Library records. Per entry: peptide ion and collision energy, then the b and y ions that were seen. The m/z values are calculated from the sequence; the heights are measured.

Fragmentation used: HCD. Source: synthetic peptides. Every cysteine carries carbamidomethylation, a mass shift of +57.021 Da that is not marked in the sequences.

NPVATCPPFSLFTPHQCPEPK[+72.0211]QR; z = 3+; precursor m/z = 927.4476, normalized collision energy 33
311.171 → 999 [b3]
175.119 → 799 [y1]
600.346 → 715 [y4]
826.442 → 650 [y6]
212.103 → 593 [b2]
382.208 → 520 [b4]
984.461 → 211 [b9]

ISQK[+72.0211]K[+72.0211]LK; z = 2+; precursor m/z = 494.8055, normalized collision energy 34
875.520 → 999 [y6]
660.429 → 367 [y4]
460.313 → 258 [y3]
788.488 → 210 [y5]
147.113 → 160 [y1]
201.123 → 133 [b2]
260.197 → 84 [y2]
438.263 → 70 [y6²⁺]
529.298 → 63 [b4]
329.182 → 42 [b3]
729.414 → 41 [b5]
394.747 → 28 [y5²⁺]

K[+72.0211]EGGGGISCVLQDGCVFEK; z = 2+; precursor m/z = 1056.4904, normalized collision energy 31
330.166 → 999 [b2]
423.224 → 914 [y3]
147.113 → 557 [y1]
276.155 → 528 [y2]
671.336 → 486 [b7]
387.187 → 422 [b3]
444.209 → 268 [b4]
1725.793 → 235 [y16]
558.252 → 225 [b6]
501.230 → 221 [b5]
1095.514 → 177 [y9]
522.292 → 169 [y4]
1668.772 → 127 [y15]
758.368 → 127 [b8]
597.795 → 112 [y10²⁺]
459.703 → 98 [b9²⁺]
1430.658 → 98 [b14]
1782.815 → 89 [y17]
739.344 → 86 [y6]
1354.613 → 51 [y11]
1194.582 → 44 [y10]
956.432 → 35 [y18²⁺]
891.911 → 32 [y17²⁺]

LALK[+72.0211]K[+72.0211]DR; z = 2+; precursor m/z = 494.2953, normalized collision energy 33
803.462 → 999 [y5]
690.378 → 808 [y4]
874.499 → 562 [y6]
490.262 → 516 [y3]
185.128 → 335 [b2]
402.235 → 274 [y5²⁺]
175.119 → 157 [y1]
290.146 → 105 [y2]
345.693 → 105 [y4²⁺]
437.753 → 37 [y6²⁺]
298.213 → 18 [b3]
498.329 → 11 [b4]